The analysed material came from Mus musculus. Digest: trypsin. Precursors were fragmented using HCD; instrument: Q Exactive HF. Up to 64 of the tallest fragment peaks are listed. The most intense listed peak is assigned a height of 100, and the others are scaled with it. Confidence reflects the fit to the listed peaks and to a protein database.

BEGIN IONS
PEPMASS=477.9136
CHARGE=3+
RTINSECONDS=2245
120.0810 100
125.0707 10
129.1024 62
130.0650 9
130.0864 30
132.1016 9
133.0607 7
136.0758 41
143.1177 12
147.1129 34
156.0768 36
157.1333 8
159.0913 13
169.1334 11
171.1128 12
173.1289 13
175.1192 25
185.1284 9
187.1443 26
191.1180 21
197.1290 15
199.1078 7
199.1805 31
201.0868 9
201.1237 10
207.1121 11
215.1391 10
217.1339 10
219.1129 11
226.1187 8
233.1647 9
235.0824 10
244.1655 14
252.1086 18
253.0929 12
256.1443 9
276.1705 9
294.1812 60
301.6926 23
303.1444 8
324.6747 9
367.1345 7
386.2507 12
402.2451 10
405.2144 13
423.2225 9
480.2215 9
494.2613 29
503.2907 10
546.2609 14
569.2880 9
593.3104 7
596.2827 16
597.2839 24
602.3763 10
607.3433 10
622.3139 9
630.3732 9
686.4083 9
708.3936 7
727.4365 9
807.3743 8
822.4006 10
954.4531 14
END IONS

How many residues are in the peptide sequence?
A total of 12 residues.

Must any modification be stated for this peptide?
No modifications to list.

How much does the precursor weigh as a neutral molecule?
The expression (m/z − 1.00728) × 3 evaluates to 1430.719 Da.

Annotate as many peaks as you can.
imm. F at 120.0810; y1-H2O at 129.1024; y1-NH3 at 130.0864; y1 at 147.1129; a2 at 199.1805; y2-H2O at 276.1705; y2 at 294.1812; NHD internal at 367.1345; y3-H2O at 405.2144; y3 at 423.2225; LNHD internal at 480.2215; y4 at 494.2613; y9 2+ at 546.2609; b5 at 593.3104; y5 at 607.3433; y6 at 708.3936; b7-H2O at 807.3743; y7-NH3 at 822.4006; y8 at 954.4531

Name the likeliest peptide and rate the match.
1. ILNHDMTLAEFK (confident)

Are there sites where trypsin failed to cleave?
No.

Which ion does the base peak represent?
The ion imm. F gives the peak at m/z 120.0810; it corresponds to the immonium ion of phenylalanine.

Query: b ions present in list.
b5.